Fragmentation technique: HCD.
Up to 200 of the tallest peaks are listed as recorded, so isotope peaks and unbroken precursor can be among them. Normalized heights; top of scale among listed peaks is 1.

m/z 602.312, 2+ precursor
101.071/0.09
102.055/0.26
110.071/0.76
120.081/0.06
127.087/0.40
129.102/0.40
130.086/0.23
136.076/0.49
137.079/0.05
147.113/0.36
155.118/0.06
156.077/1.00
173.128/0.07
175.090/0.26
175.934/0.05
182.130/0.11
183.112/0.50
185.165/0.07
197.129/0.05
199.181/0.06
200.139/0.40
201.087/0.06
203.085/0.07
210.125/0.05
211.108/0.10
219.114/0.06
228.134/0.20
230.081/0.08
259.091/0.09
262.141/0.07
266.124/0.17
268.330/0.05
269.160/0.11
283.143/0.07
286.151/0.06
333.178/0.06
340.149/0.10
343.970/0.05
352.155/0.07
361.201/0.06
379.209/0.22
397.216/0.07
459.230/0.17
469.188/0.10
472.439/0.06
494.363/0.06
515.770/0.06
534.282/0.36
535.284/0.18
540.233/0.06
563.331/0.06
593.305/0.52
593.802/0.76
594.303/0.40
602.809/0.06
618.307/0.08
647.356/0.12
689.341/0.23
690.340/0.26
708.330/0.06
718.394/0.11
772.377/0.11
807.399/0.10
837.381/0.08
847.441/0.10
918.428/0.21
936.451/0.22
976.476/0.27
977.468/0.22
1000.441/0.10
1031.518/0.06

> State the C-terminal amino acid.
Histidine, symbol H.

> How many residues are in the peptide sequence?
Its length is 10 residues.

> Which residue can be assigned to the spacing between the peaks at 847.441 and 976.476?
Observed 129.035, residue mass 129.043, matched to glutamate (E).

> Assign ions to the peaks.
156.077 y1, 269.160 y2, 397.216 y3, 534.282 y4, 647.356 y5, 718.394 y6, 847.441 y7, 976.476 y8, 228.134 b2, 807.399 b7, 379.209 y3-H2O, 210.125 b2-H2O, 211.108 b2-NH3, 340.149 b3-NH3, 469.188 b4-NH3, 540.233 b5-NH3, 918.428 b8-NH3, 459.230 b8-H2O²⁺, 1031.518 b9-NH3, 515.770 b9-H2O²⁺, 101.071 a1, 200.139 a2, 593.305 precursor-H2O²⁺, 593.802 precursor-NH3²⁺, 201.087 int EA, 259.091 int EE, 266.124 int HQ, 102.055 immonium E, 110.071 immonium H, 535.284 y4 isotope, 594.303 precursor-NH3²⁺ isotope

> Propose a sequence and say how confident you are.
QVEEALHQLH (confident)

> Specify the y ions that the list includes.
y1, y2, y3, y4, y5, y6, y7 and y8.

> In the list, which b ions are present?
b2 and b7.